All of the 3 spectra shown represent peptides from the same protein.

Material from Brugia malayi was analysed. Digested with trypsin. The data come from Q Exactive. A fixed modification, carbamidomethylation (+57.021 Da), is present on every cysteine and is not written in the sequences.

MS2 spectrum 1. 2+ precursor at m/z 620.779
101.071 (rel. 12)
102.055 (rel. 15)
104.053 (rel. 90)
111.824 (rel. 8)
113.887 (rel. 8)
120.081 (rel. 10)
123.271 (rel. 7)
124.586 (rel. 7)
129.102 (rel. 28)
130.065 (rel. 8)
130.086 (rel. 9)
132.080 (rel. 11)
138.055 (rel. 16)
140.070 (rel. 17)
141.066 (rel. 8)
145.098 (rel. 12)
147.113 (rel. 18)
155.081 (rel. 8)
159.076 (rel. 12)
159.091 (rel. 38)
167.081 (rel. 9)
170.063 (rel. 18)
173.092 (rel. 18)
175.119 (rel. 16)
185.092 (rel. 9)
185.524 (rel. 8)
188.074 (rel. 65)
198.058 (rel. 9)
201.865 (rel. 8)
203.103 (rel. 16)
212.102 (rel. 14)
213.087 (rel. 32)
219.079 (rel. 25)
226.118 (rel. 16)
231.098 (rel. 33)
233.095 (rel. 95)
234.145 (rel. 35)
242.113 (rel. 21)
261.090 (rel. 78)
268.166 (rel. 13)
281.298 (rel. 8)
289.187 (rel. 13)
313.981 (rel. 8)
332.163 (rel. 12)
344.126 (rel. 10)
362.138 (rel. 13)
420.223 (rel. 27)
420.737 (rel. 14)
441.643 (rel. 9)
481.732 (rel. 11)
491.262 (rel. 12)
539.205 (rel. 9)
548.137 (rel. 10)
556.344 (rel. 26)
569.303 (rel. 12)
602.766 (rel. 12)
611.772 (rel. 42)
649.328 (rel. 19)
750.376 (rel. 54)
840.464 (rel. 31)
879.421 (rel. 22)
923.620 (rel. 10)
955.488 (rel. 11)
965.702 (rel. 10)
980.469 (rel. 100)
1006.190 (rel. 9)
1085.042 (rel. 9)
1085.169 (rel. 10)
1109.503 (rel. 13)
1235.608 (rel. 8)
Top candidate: METETGTAWSK (confident)
Identified fragments: [(980.469, "y9"), (233.095, "a2"), (104.053, "imm(M)"), (261.090, "b2"), (750.376, "y7"), (611.772, "parent-H2O^2+"), (159.091, "imm(W)"), (234.145, "y2"), (231.098, "ET internal"), (213.087, "ET-H2O internal"), (129.102, "y1-H2O"), (420.223, "y3"), (879.421, "y8"), (649.328, "y6"), (147.113, "y1"), (173.092, "TA internal"), (203.103, "ET-CO internal"), (102.055, "imm(E)"), (362.138, "b3"), (1109.503, "y10"), (491.262, "y4"), (159.076, "TG internal"), (145.098, "TA-CO internal"), (481.732, "y9-H2O^2+"), (344.126, "b3-H2O"), (130.086, "y1-NH3"), (155.081, "TA-H2O internal"), (141.066, "TG-H2O internal")]

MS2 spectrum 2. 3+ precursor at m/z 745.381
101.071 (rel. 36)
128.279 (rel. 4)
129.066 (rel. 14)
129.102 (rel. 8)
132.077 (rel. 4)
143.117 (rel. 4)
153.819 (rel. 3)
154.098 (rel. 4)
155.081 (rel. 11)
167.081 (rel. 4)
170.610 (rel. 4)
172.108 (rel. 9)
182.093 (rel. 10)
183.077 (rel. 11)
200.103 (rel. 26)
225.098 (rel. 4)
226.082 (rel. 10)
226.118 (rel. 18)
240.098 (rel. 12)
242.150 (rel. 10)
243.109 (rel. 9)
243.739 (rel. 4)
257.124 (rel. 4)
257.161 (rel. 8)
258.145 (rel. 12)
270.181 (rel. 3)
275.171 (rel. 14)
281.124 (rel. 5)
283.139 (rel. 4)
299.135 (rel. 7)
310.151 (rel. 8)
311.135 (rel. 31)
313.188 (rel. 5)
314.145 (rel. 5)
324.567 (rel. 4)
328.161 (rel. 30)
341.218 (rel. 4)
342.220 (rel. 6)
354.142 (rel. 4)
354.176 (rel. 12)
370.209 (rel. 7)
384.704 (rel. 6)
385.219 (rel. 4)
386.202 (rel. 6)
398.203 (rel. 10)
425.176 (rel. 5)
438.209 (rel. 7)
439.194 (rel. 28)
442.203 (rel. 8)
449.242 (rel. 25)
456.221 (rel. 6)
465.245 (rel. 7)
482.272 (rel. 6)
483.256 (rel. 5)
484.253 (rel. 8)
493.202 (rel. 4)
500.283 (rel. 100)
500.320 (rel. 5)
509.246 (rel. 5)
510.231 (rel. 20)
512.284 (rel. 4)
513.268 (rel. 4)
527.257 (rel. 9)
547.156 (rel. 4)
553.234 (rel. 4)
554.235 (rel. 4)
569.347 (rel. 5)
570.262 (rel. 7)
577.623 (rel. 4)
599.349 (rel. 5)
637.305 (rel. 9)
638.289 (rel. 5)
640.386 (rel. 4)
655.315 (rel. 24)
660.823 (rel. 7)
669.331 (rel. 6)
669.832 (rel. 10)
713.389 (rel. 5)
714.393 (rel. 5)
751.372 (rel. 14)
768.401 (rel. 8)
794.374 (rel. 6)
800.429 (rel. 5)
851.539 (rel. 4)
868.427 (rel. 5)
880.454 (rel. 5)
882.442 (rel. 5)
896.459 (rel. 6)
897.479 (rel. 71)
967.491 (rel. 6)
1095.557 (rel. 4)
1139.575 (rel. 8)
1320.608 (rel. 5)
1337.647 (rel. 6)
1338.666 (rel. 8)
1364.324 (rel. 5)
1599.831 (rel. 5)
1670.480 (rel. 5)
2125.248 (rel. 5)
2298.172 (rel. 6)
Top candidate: QAQQAQIQAQNQPSNVPQQK (confident)
Identified fragments: [(500.283, "y4"), (897.479, "y8"), (101.071, "a1"), (311.135, "b3-NH3"), (328.161, "b3"), (439.194, "b4-NH3"), (200.103, "b2"), (449.242, "y8^2+"), (655.315, "b6"), (510.231, "b5-NH3"), (226.118, "QP internal"), (275.171, "y2"), (751.372, "b7-NH3"), (354.176, "PQQ internal"), (258.145, "y2-NH3"), (183.077, "b2-NH3"), (669.832, "y12^2+"), (242.150, "QI internal"), (398.203, "PSNV internal"), (182.093, "b2-H2O"), (172.108, "a2"), (637.305, "b6-H2O"), (527.257, "b5"), (243.109, "QN internal"), (257.161, "y2-H2O"), (310.151, "b3-H2O"), (768.401, "b7"), (1139.575, "y10"), (129.102, "y1-H2O"), (1338.666, "y12"), (442.203, "QAQN internal"), (438.209, "b4-H2O"), (370.209, "QIQ internal"), (299.135, "PSN internal"), (456.221, "b4"), (896.459, "b8"), (482.272, "y4-H2O"), (386.202, "y3-NH3"), (967.491, "b9"), (1337.647, "b12"), (483.256, "y4-NH3"), (599.349, "y5"), (509.246, "b5-H2O"), (314.145, "AQN internal"), (638.289, "b6-NH3"), (281.124, "PSN-H2O internal"), (800.429, "y7"), (1320.608, "b12-NH3"), (713.389, "y6"), (880.454, "y8-NH3"), (313.188, "AQI internal"), (1095.557, "b10"), (513.268, "y9^2+"), (257.124, "QQ internal"), (385.219, "y3-H2O")]

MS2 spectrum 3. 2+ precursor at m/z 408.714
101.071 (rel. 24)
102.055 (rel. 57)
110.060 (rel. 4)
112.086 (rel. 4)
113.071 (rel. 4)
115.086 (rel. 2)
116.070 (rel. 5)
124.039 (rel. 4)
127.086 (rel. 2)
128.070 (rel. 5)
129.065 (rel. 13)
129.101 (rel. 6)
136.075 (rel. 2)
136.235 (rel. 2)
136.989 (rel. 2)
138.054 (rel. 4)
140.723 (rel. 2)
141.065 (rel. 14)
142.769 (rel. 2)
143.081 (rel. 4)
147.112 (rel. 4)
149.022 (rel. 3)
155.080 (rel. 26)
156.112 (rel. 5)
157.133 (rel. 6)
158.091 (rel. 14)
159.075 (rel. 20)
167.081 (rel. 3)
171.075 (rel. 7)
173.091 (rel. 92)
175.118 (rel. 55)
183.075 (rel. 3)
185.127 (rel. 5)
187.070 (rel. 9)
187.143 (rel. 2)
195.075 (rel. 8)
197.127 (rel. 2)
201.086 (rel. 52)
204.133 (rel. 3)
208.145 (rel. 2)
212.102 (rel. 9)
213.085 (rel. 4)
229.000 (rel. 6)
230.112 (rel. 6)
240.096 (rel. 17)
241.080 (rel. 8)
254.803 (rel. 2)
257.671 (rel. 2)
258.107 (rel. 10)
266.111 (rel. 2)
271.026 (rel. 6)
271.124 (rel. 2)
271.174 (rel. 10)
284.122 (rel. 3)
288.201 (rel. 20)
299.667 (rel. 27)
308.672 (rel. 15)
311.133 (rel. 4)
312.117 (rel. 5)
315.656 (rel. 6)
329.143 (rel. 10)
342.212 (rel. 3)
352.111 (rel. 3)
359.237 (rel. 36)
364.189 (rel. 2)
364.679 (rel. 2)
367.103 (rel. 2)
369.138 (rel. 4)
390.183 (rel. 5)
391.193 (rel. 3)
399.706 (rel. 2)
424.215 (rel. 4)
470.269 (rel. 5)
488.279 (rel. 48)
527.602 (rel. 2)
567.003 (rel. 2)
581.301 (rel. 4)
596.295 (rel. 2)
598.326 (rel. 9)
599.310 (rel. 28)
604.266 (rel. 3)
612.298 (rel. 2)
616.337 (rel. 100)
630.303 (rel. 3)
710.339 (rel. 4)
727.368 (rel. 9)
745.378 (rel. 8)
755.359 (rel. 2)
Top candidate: AEQEALR (confident)
Identified fragments: [(616.337, "y5"), (173.091, "a2"), (102.055, "imm(E)"), (175.118, "y1"), (201.086, "b2"), (488.279, "y4"), (359.237, "y3"), (599.310, "y5-NH3"), (299.667, "y5-H2O^2+"), (101.071, "imm(Q)"), (288.201, "y2"), (240.096, "EQ-H2O internal"), (308.672, "y5^2+"), (158.091, "y1-NH3"), (271.174, "y2-NH3"), (258.107, "EQ internal"), (329.143, "b3"), (598.326, "y5-H2O"), (727.368, "y6-H2O"), (745.378, "y6"), (230.112, "EQ-CO internal"), (157.133, "AL-CO internal"), (470.269, "y4-H2O"), (185.127, "AL internal"), (312.117, "b3-NH3"), (112.086, "imm(R-NH3)"), (311.133, "b3-H2O"), (183.075, "b2-H2O"), (342.212, "y3-NH3"), (399.706, "parent-H2O^2+"), (364.679, "y6-NH3^2+"), (364.189, "y6-H2O^2+")]

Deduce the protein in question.
Bm6544 (Bm6544, A0A0I9N4S2).

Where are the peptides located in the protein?
AEQEALR (224-230), QAQQAQIQAQNQPSNVPQQK (253-272), METETGTAWSK (545-555).

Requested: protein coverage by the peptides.
6% of the sequence (38 out of 665 residues).